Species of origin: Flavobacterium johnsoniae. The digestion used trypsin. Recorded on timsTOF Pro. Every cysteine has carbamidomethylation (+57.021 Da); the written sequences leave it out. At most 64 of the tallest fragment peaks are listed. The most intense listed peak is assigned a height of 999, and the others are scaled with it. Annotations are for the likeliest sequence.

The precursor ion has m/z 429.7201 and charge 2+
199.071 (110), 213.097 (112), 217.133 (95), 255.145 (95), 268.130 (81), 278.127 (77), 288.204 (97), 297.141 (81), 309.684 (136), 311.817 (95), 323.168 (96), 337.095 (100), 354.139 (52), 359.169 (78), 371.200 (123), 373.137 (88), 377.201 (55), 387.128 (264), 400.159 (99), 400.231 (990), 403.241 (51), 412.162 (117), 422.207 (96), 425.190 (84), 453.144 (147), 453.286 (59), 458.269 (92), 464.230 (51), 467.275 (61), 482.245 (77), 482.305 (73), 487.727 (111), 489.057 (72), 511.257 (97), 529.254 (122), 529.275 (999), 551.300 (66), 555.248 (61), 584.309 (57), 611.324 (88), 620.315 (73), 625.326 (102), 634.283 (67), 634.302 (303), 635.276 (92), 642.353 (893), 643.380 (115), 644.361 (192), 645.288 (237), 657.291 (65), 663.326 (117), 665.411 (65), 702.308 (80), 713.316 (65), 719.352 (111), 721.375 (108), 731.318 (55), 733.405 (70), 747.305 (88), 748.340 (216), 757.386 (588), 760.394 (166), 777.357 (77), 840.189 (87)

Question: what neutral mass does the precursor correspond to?
857.426 Da, from (m/z − 1.00728) × 2.

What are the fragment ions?
400.231 [y4]; 529.275 [y5 +E]; 642.353 [y6 +L]; 757.386 [y7 +D]; 255.145 [y2-NH3]; 511.257 [y5-H2O]; 625.326 [y6-NH3]; 199.071 [b2-H2O]

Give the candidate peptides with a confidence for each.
{"TDLEAGPR": "confident"}

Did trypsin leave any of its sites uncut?
Missed sites: 0.

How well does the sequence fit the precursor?
Calculated m/z: 429.7194; error: +1.6 ppm.

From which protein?
6-phosphogluconolactonase (BKM63_22745, A0A1J7CDP4), residues 216 to 223 (shared; other genes: 1).

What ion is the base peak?
Peak at m/z 529.275, assigned y5: the last 5 residues (EAGPR), charge 1+.